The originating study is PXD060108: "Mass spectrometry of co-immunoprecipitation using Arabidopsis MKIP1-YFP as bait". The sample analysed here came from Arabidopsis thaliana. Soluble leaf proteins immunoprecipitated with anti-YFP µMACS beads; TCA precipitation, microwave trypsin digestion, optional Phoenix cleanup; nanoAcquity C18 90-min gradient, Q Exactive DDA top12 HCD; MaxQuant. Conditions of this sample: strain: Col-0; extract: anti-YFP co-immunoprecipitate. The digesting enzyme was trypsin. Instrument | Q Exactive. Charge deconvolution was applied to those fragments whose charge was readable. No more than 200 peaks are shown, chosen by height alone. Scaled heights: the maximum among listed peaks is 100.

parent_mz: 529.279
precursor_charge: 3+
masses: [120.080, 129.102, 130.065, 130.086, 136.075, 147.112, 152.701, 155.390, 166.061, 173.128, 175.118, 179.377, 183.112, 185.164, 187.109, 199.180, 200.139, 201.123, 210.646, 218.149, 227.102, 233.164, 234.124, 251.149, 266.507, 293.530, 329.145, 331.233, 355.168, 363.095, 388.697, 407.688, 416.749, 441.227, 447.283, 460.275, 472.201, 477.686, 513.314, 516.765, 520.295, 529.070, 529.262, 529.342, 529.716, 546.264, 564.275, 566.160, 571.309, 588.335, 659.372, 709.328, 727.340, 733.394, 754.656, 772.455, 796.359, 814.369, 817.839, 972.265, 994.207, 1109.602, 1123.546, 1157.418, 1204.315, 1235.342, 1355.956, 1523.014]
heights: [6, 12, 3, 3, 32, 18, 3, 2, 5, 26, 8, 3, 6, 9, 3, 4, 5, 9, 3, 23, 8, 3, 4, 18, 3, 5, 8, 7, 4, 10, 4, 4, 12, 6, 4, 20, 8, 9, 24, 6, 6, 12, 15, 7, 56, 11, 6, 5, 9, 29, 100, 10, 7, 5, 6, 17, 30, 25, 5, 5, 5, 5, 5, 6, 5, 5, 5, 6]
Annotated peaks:
147.112  y1 +K
218.149  y2 +A
331.233  y3 +L
460.275  y4 +E
588.335  y5 +Q
659.372  y6 +A
772.455  y7 +L
251.149  b2 +IH
564.275  b5 +PES
727.340  b6 +Y
814.369  b7 +S
407.688  b7++
129.102  y1-H2O
130.086  y1-NH3
200.139  y2-H2O
201.123  y2-NH3
571.309  y5-NH3
546.264  b5-H2O
709.328  b6-H2O
355.168  b6-H2O++
796.359  b7-H2O
227.102  int(PE)
329.145  int(AQE)
136.075  imm(Y)
Match: IHPESYSLAQELAK 99%
Elemental formula: C71H112N18O23
Backbone bonds with an ion: 10 of 13
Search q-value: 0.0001